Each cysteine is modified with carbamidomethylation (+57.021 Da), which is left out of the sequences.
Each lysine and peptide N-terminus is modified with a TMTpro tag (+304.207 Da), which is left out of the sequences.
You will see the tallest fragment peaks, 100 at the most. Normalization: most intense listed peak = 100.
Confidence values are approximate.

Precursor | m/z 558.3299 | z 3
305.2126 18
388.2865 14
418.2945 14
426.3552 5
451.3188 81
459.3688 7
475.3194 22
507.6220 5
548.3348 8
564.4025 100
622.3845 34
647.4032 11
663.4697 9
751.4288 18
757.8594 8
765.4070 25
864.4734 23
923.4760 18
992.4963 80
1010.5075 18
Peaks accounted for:
451.3188,y1 +K
564.4025,y2 +L
663.4697,y3 +V
418.2945,b1 +L
475.3194,b2 +G
622.3845,b3 +F
751.4288,b4 +E
923.4760,b6 +DG
1010.5075,b7 +S
992.4963,b7-H2O
305.2126,tag ion
First choice: LGFEDGSVLK
Confidence in the match: almost certain
Modified residues: only the fixed ones
Monoisotopic mass: 1671.9693 Da
Error: -0.8 ppm
Intensity explained: 79%
Cleavages seen: 8 of 9
From protein: Ubiquitin carboxyl-terminal hydrolase isozyme L1 (UCHL1, P09936)
Taxon: Homo sapiens
Order not shown by the fragments: D5-G6

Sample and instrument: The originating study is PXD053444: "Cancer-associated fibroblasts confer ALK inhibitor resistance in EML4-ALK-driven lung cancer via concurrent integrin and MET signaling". Sample species: Homo sapiens. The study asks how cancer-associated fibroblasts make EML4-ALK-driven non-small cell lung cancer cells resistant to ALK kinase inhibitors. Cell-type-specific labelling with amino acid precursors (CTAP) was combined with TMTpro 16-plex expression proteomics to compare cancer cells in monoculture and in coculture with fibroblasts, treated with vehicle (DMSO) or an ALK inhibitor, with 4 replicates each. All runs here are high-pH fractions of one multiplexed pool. Sample details: run type: fraction series; extract: whole proteome (no phospho-enrichment); tmt channels: vehicle (DMSO) or ALK inhibitor (AL1), monoculture or coculture with fibroblasts, 4 replicates each; fraction: 17. Digestion of the proteins employed trypsin. Data acquired on Q Exactive.